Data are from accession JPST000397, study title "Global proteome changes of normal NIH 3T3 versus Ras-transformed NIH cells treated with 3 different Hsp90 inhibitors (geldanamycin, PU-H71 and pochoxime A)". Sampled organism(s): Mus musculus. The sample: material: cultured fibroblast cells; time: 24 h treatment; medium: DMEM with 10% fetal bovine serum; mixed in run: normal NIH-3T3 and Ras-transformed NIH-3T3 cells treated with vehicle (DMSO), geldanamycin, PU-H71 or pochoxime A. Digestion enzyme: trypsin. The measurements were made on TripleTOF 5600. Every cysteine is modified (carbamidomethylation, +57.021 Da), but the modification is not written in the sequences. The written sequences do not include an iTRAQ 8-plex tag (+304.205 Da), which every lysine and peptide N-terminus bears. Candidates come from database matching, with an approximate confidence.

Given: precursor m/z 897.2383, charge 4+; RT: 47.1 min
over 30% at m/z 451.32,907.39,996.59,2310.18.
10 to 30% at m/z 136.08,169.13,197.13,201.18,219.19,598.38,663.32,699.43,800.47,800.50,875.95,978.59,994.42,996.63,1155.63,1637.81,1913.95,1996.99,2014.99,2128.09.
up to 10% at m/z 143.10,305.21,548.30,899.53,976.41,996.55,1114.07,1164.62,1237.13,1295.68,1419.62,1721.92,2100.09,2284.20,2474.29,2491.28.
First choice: NEDEDSPNKLYTLVTYVPVTTFK, almost certain, 99%
Modifications: only the fixed ones
Calculated monoisotopic mass: 3584.9382 Da
Precursor error: -3.9 ppm
Matched intensity: 85%
Source protein: Large ribosomal subunit protein eL31 (Rpl31, P62900)
Organism: Mus musculus
Observed mass: 3584.924 Da
Order not fixed by the main ion series: N1-E2, E4-D5, P7-K9
Identified fragments: 996.59 y6, 2310.18 b15-H2O, 907.39 b5, 451.32 y1, 2128.09 b13, 800.47 y4, 598.38 y2, 1637.81 b9, 2014.99 b12, 136.08 imm Y, 1996.99 b12-H2O, 699.43 y3, 994.42 b6, 169.13 VP-CO internal, 875.95 b10(2+), 1913.95 b11, 663.32 b3, 197.13 VP internal, 978.59 y6-H2O, 2491.28 b16, 548.30 b2, 1114.07 b14(2+), 2474.29 b16-NH3, 1295.68 b17(2+), 2100.09 a13, 1237.13 b16-H2O(2+), 976.41 b6-H2O, 899.53 y5, 305.21 tag ion, 1164.62 b15(2+)